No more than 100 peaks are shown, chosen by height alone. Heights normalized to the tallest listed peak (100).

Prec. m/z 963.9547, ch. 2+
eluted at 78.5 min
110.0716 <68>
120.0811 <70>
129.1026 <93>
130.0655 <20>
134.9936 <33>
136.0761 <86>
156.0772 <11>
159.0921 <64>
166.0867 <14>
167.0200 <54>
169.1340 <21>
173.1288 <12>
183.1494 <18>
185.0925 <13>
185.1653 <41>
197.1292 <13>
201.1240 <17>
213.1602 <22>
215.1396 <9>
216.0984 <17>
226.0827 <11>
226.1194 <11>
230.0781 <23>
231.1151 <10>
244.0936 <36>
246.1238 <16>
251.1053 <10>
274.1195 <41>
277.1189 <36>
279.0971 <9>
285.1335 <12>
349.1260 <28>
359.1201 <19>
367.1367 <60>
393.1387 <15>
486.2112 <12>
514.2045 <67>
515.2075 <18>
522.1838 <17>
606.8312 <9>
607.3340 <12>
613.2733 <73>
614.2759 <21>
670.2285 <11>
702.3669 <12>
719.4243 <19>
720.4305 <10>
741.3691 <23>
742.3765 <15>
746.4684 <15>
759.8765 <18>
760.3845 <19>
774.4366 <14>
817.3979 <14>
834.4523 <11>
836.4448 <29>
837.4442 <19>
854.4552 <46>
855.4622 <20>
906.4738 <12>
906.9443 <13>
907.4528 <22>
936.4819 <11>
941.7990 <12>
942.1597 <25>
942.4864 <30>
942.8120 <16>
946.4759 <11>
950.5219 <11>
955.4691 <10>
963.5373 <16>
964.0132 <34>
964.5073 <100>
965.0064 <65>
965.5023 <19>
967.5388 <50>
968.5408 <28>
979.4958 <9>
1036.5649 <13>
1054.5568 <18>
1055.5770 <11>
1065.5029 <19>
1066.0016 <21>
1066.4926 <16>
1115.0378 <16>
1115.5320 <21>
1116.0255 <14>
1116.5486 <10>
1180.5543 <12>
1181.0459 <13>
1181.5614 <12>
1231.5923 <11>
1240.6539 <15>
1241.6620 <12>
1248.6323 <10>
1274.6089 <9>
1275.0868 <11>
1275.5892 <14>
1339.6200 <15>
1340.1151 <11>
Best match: NDHFVKLISWYDNEF 99%
Modified residues: none; Calculated monoisotopic mass: 1925.8948 Da; Precursor error: +0.0 ppm; Bonds covered: 13 of 14; Source protein: Glyceraldehyde-3-phosphate dehydrogenase (GAPDH, P04406); Residues: 304-318; Taxon: Homo sapiens; Residues the ladder does not order: N13-E14
Annotation: 166.09 y1, 906.94 y14(2+), 230.08 b2, 367.14 b3, 514.20 b4, 613.27 b5, 741.37 b6, 854.46 b7, 967.54 b8, 1054.56 b9, 1240.65 b10, 702.37 b11(2+), 759.88 b12(2+), 277.12 y2-H2O, 670.23 y5-NH3, 349.13 b3-H2O, 836.44 b7-H2O, 950.52 b8-NH3, 1036.56 b9-H2O, 486.21 a4, 173.13 internal-IS-CO, 201.12 internal-IS, 216.10 internal-NE-CO, 226.08 internal-NE-H2O, 244.09 internal-NE, 246.12 internal-SW-CO, 251.11 internal-YD-CO, 274.12 internal-SW, 279.10 internal-YD, 285.13 internal-HF, 359.12 internal-DNE, 393.14 internal-YDN, 522.18 internal-YDNE, 110.07 imm H, 120.08 imm F, 136.08 imm Y, 159.09 imm W, 515.21 b4 isotope, 614.28 b5 isotope, 742.38 b6 isotope, 760.38 b12(2+) isotope, 837.44 b7-H2O isotope, 855.46 b7 isotope, 907.45 y14(2+) isotope, 968.54 b8 isotope, 1241.66 b10 isotope

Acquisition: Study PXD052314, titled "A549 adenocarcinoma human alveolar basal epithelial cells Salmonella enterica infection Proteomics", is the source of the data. Organisms in this study: Escherichia coli and Homo sapiens. Was there a digestion step? No, the peptides were measured without protease treatment. Acquisition: HCD on Orbitrap Exploris 480.